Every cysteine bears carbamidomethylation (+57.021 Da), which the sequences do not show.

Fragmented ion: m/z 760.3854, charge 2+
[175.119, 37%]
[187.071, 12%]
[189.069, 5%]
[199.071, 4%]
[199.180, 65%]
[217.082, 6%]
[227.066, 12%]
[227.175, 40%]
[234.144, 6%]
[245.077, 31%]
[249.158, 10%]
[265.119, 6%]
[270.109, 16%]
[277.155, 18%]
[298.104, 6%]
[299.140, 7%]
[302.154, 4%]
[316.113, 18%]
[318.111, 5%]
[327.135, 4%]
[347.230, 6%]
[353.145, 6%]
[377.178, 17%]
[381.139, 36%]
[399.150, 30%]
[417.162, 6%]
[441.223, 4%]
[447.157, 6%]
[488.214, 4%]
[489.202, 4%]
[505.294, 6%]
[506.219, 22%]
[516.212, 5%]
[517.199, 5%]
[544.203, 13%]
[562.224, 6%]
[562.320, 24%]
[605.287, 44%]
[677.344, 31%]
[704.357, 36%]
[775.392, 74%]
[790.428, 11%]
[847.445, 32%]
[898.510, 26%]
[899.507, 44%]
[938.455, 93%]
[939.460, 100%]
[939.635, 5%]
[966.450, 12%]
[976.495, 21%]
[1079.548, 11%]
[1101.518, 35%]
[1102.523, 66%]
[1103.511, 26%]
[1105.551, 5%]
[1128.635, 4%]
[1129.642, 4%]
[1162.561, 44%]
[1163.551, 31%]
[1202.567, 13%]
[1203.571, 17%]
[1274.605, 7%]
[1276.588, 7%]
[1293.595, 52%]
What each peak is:
234.144: y2 +SK
347.230: y3 +I
505.294: y5 +GT
562.320: y6 +G
677.344: y7 +D
790.428: y8 +I
847.445: y9 +G
976.495: y10 +E
1105.551: y11 +E
1162.561: y12 +G
1293.595: y13 +M
227.175: b2 +II
1276.588: y13-NH3
199.180: a2
298.104: internal GEE-H2O
302.154: internal IMG
316.113: internal GEE
318.111: internal MGE
447.157: internal MGEE
Best hit: IIMGEEGIDGGTISK (prob. 99%)
Modifications: none; Error: -2.4 ppm; Source protein: Glycosyl transferase family 1 (B9G79_11685, A0A1Z3N9N1); Residues: 46-60

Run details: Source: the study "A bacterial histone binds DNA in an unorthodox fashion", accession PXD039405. The sample: organism: Bdellovibrio bacteriovorus; material: cells; extract: whole cell extract; method: Q Exactive, HCD, 120 min gradient. Protein cleavage by trypsin. Fragmentation method: HCD.